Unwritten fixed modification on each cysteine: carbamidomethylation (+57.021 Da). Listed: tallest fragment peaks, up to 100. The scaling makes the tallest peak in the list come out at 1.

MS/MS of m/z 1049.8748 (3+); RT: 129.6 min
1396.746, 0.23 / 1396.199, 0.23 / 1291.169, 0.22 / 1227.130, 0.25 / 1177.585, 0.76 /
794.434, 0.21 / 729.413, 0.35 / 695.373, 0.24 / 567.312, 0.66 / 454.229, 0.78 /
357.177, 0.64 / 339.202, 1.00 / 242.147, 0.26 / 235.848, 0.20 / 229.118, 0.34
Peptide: AGIDPLQVEIDEVILGAANQAGEDNRNVAR (confidence 0.60); else anything else (confidence 0.40)
Fragment ions:
y6: 729.41
y22++: 1177.59
y23++: 1227.13
y24++: 1291.17
y26++: 1396.20
b3: 242.15
b4: 357.18
b5: 454.23
b6: 567.31
b7: 695.37
b8: 794.43
int ID: 229.12
int PLQ: 339.20

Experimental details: Sample from Microbacterium sp. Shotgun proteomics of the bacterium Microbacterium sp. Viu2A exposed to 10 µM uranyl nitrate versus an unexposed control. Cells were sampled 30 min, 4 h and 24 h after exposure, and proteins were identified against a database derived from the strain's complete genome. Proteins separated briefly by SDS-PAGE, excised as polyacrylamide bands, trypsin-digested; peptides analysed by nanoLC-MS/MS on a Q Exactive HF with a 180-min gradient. The sample: strain: Viu2A. Protein digestion was performed with trypsin. The mass spectrometer was Q Exactive HF.